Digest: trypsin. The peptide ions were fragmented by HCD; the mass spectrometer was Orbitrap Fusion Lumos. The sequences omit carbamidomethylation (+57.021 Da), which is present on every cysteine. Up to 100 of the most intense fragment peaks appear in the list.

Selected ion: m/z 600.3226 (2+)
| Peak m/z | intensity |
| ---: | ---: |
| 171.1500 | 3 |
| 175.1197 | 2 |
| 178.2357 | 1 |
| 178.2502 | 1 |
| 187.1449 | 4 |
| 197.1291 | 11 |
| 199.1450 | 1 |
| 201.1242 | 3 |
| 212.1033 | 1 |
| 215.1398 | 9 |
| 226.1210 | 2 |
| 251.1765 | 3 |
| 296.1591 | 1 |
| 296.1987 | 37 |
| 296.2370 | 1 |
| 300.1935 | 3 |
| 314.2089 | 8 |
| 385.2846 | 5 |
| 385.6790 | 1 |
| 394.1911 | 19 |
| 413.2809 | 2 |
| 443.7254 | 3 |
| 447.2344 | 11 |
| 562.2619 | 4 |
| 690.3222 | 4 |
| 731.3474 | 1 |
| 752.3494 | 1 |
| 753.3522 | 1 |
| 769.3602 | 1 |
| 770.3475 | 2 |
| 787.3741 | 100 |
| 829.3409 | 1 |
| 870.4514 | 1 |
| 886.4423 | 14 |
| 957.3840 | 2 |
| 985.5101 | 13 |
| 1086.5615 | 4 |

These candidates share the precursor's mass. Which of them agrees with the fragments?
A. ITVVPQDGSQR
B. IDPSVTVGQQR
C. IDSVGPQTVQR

A fits best.

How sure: 99%
Fragment assignments:
y1+ +R	175.12
y4+ +GSQ	447.23
y5+ +D	562.26
y6+ +Q	690.32
y7+ +P	787.37
y7++	394.19
y8+ +V	886.44
y8++	443.73
y9+ +V	985.51
y10+ +T	1086.56
b2+ +IT	215.14
b3+ +V	314.21
b4+ +V	413.28
y7-H2O+	769.36
y7-NH3+	770.35
y7-NH3++	385.68
b2-H2O+	197.13
b3-H2O+	296.20
a2+	187.14
a4+	385.28
int(VV-CO)	171.15
int(VV)	199.15
int(TV)	201.12
int(PQ)	226.12
int(TVV)	300.19